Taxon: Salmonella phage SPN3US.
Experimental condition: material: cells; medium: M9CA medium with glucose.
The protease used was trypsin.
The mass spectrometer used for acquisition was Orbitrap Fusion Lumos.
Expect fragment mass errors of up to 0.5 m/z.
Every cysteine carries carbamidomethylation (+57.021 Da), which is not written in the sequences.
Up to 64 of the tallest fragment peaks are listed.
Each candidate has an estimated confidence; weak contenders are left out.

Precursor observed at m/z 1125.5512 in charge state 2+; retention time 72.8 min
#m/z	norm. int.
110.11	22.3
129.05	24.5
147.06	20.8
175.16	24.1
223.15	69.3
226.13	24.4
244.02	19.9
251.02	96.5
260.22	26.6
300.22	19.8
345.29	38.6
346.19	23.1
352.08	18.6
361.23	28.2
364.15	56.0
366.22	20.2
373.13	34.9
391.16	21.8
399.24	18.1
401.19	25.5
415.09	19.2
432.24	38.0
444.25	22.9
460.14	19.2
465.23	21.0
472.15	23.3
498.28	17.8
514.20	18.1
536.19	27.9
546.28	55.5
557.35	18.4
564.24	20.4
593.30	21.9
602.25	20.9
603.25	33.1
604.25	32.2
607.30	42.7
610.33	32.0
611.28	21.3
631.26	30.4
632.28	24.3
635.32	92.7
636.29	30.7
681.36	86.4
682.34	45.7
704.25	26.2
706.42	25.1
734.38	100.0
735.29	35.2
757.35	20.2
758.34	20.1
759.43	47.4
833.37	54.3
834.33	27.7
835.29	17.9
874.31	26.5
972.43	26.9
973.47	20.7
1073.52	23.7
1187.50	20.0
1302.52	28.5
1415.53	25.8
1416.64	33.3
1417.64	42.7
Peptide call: SYLADDGIIDNAQDNVNATLK (0.99)
PTMs: none | Chemical formula: C95H152N26O37 | Monoisotopic mass: 2249.0812 Da | Precursor error: +3.0 ppm | Share of listed intensity explained: 28% | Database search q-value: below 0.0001 | Precursor neutral mass: 2249.088 Da
Peak labels:
- 251.02: b2
- 223.15: a2
- 364.15: b3
- 546.28: y5
- 759.43: y7
- 432.24: y4
- 1302.52: y12
- 361.23: y3
- 260.22: y2
- 874.31: y8
- 704.25: b7-H2O
- 129.05: y1-H2O
- 1073.52: y10
- 147.06: y1
- 1187.50: y11